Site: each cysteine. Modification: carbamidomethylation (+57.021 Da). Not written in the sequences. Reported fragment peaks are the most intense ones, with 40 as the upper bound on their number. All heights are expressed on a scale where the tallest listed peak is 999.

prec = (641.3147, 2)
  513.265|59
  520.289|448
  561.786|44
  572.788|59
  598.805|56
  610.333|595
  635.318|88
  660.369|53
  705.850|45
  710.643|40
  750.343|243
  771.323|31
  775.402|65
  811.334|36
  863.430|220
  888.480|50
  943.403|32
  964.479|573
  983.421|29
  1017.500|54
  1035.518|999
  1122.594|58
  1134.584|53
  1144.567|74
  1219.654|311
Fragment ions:
y4: 520.289
y5: 635.318
y6: 750.343
y7: 863.430
y8: 964.479
y9-H2O: 1017.500
y9: 1035.518
y10: 1134.584
Best hit: M(+15.99)VATLDDPFTR (almost certain)
Modifications: oxidation on M1
Elemental formula: C55H88N14O19S
Calculated monoisotopic mass: 1280.6071 Da
Mass error: +6.0 ppm
Share of listed intensity explained: 62%
Backbone bonds with an ion: 7 of 10
Stretches of unproven order: P8-R11

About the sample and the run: The analysed material came from Arabidopsis thaliana. The sample: strain: Col-0; time: 2.5 weeks growth; medium: soil, 16 hour photoperiod. Peptides were generated by digestion with trypsin. The data come from Q Exactive.